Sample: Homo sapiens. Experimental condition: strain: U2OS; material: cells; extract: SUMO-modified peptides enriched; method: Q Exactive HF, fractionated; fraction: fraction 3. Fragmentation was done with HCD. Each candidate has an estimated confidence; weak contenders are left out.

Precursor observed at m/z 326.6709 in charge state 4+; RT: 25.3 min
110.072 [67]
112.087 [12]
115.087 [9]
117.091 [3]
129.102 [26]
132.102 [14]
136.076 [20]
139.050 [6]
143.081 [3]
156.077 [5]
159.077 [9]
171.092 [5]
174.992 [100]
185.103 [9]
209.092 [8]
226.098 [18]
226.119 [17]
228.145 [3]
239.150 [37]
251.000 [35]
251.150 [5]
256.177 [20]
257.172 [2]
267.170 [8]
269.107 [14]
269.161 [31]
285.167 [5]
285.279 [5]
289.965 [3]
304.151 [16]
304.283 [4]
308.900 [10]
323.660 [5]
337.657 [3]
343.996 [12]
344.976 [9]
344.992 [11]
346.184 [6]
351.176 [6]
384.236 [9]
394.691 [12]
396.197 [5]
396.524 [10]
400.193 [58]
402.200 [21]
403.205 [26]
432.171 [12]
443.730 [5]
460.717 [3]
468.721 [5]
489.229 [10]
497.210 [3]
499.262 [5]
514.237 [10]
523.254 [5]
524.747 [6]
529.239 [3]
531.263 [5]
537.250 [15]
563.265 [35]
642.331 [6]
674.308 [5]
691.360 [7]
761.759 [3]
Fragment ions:
132.102: y(1) +L
269.161: y(2) +H
563.265: y(4) +YM
691.360: y(5) +K
346.184: y(5)^2
403.205: y(6)^2 +N
460.717: y(7)^2 +D
489.229: y(8)^2 +G
524.747: y(9)^2 +A
402.200: y(10)^3 +R
256.177: b(2) +VR
384.236: b(4) +AG
499.262: b(5) +D
251.150: y(2)-H2O
394.691: y(6)-NH3^2
239.150: b(2)-NH3
443.730: b(8)-H2O^2
285.167: internal-RAG
400.193: internal-RAGD
432.171: internal-YMH
537.250: internal-NKYM
110.072: imm H
112.087: imm R-NH3
136.076: imm Y
Ranked matches:
  VRAGDNKYMHL (near certain)
Modified residues: none
Theoretical neutral mass: 1302.6503 Da
Bond coverage: 9 of 10
Organism: Homo sapiens
Observed mass: 1302.654 Da
Stretches of unproven order: Y8-M9